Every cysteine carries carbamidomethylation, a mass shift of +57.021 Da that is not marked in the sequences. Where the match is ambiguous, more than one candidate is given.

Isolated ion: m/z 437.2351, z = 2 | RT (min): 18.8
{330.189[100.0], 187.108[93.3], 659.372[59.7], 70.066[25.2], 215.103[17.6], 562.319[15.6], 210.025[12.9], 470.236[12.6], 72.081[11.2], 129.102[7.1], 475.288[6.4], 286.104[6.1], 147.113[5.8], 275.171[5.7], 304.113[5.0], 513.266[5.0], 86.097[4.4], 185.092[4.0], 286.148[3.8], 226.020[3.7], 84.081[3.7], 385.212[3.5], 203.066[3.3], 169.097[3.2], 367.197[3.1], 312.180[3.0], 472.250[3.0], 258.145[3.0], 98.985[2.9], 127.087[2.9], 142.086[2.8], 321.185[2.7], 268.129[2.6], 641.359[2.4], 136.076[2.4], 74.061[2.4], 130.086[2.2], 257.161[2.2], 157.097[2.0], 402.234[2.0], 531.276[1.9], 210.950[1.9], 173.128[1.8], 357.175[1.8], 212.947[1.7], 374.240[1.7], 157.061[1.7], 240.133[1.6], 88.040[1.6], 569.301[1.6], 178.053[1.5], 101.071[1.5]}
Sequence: DVPSTVQK (firm)
Calculated monoisotopic mass: 872.4603 Da | Mass error: -5.4 ppm | Cleavages seen: 6 of 7 | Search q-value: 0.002 | Protein: Fibronectin (FN1, P02751) | Order taken from the database: D1-V2
Explained peaks:
{330.189[100.0] (y6^2+), 187.108[93.3] (a2), 659.372[59.7] (y6), 70.066[25.2] (imm(P)), 215.103[17.6] (b2), 562.319[15.6] (y5), 210.025[12.9] (unassigned), 470.236[12.6] (unassigned), 72.081[11.2] (imm(V)), 129.102[7.1] (y1-H2O), 475.288[6.4] (y4), 286.104[6.1] (unassigned), 147.113[5.8] (y1), 275.171[5.7] (y2), 304.113[5.0] (unassigned), 513.266[5.0] (internal PSTVQ), 86.097[4.4] (unassigned), 185.092[4.0] (internal PS), 286.148[3.8] (unassigned), 226.020[3.7] (unassigned), 84.081[3.7] (imm(K-NH3)), 385.212[3.5] (unassigned), 203.066[3.3] (unassigned), 169.097[3.2] (unassigned), 367.197[3.1] (unassigned), 312.180[3.0] (unassigned), 472.250[3.0] (unassigned), 258.145[3.0] (y2-NH3), 98.985[2.9] (unassigned), 127.087[2.9] (unassigned), 142.086[2.8] (unassigned), 321.185[2.7] (y6-H2O^2+), 268.129[2.6] (unassigned), 641.359[2.4] (y6-H2O), 136.076[2.4] (unassigned), 74.061[2.4] (imm(T)), 130.086[2.2] (y1-NH3), 257.161[2.2] (y2-H2O), 157.097[2.0] (internal PS-CO), 402.234[2.0] (unassigned), 531.276[1.9] (unassigned), 210.950[1.9] (unassigned), 173.128[1.8] (unassigned), 357.175[1.8] (unassigned), 212.947[1.7] (unassigned), 374.240[1.7] (y3), 157.061[1.7] (unassigned), 240.133[1.6] (unassigned), 88.040[1.6] (a1), 569.301[1.6] (unassigned), 178.053[1.5] (unassigned), 101.071[1.5] (imm(Q))}

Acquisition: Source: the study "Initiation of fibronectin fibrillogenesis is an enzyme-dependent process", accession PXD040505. Taxon: Homo sapiens. Protease used: trypsin. Peptide fragmentation: HCD.